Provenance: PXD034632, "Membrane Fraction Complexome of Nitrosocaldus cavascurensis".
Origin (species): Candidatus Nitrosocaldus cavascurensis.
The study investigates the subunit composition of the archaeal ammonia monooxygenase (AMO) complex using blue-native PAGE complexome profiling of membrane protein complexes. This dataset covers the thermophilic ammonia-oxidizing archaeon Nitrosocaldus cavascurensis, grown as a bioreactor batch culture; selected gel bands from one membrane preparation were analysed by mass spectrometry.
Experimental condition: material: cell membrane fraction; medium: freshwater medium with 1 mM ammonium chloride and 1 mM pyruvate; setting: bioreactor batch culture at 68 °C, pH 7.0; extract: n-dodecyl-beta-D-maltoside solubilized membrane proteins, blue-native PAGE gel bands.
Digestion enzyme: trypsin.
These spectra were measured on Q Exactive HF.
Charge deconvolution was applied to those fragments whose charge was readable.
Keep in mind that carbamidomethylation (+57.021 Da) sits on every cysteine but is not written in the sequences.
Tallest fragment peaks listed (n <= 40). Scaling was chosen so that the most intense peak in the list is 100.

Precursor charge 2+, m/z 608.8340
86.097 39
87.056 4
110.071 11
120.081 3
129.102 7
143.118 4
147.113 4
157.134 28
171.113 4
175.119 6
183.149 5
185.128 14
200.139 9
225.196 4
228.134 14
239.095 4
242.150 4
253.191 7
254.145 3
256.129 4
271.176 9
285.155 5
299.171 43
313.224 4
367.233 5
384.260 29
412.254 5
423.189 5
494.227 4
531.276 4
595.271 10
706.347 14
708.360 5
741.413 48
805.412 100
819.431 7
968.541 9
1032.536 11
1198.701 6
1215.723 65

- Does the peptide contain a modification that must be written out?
  Yes. Modification list: oxidation on M10.

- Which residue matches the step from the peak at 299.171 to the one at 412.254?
  Taking the difference yields 113.083, in agreement with leucine or isoleucine (L/I), residue mass 113.084.

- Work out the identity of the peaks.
  y1 = 147.113, y3 = 423.189, y4 = 494.227, y5 = 595.271, y6 = 708.360, y7 = 805.412, y10 = 1032.536, b2 = 185.128, b3 = 242.150, b4 = 299.171, b5 = 412.254, y1-H2O = 129.102, y5-CH4SO = 531.276, y7-CH4SO = 741.413, y10-CH4SO = 968.541, a2 = 157.134, a4 = 271.176, a5 = 384.260, int(LG-CO) = 143.118, int(LG) = 171.113, int(LGG) = 228.134, Imm-L/I = 86.097

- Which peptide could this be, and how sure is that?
  ALGGIPLTAM[Oxidation]EK
Confidence: 99%
Could also be: none close

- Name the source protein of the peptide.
  Fe-S oxidoreductase (NCAV_0726, A0A2K5AQL7), residues 543 to 554.